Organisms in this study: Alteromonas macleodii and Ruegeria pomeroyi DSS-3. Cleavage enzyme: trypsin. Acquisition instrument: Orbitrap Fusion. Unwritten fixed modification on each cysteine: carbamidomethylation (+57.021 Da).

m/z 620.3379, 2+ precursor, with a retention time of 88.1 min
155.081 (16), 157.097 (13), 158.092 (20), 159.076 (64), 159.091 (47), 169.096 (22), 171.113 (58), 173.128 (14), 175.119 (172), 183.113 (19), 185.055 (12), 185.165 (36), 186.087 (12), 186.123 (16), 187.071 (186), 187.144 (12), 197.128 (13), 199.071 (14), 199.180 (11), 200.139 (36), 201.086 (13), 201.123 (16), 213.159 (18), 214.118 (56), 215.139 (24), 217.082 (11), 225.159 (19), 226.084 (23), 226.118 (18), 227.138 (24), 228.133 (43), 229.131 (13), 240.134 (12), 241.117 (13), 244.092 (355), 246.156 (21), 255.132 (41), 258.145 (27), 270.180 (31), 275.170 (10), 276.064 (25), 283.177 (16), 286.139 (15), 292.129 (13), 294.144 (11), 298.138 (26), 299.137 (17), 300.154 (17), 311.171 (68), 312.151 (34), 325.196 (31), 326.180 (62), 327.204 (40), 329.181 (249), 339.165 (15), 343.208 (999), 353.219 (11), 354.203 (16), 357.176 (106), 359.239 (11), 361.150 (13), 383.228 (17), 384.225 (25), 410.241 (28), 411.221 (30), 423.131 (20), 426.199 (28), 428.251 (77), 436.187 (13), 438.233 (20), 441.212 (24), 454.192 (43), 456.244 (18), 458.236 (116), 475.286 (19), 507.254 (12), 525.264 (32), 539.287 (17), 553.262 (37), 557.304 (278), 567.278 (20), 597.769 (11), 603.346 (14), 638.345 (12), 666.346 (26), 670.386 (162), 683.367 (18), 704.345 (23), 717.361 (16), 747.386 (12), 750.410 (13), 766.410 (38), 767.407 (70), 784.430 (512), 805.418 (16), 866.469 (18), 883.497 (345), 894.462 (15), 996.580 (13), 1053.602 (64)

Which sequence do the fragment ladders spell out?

The precursor appears at m/z 620.3379 with charge 2+; its neutral mass is 1238.661 Da.

y series read C-terminus first; origin at water plus a proton (19.018):
y1 175.119: +156.101 = R
y2 246.156: +71.037 = A
y3 343.208: +97.052 = P
y4 458.236: +115.028 = D
y5 557.304: +99.068 = V
y6 670.386: +113.082 = L/I
y7 784.430: +114.044 = N
y8 883.497: +99.067 = V
y9 996.580: +113.083 = L/I
y10 1053.602: +57.022 = G
Gap between the last y ion and the whole peptide (MH+): 186.07 = a gap that may be W, or A + D, or E + G (this step gives no order)

Take a proton (1.007) as the start and read the b series from the N-terminus:
b(n) 187.071: +186.064 = a gap that may be W, or A + D, or E + G (this step gives no order)
b(n) 244.092: +57.021 = G
b(n) 357.176: +113.084 = L/I
b(n) 456.244: +99.068 = V
b(n) 683.367: +227.123 = a gap that may be A + R, or L/I + N, or Q + V (this step gives no order)

Putting the steps together: [186.064]GLVNLVDPAR. This is not a full sequence. I and L are not distinguished.

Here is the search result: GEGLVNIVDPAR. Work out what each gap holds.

GE accounts for the 186.064 gap (calc. 186.064).
Total: 1238.662 Da calculated, 1238.661 Da from the precursor.

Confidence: 0.99
Peak identities:
158.092: y1-NH3
159.076: a2
169.096: internal-PA
171.113: internal-GL
175.119: y1
185.165: internal-LV-CO
186.123: internal-VN-CO
187.071: b2
200.139: internal-NI-CO
213.159: internal-LV
214.118: internal-VN
226.084: b3-H2O
228.133: internal-NI
229.131: y2-NH3
244.092: b3
246.156: y2
270.180: internal-GLV
300.154: internal-EGL
325.196: y3-H2O
326.180: y3-NH3
327.204: internal-LVN
329.181: a4
339.165: b4-H2O
343.208: y3
357.176: b4
384.225: internal-GLVN
428.251: a5
438.233: b5-H2O
441.212: y4-NH3
456.244: b5
458.236: y4
539.287: y5-H2O
553.262: b6-NH3
557.304: y5
666.346: b7-NH3
670.386: y6
683.367: b7
767.407: y7-NH3
784.430: y7
866.469: y8-NH3
883.497: y8
996.580: y9
1053.602: y10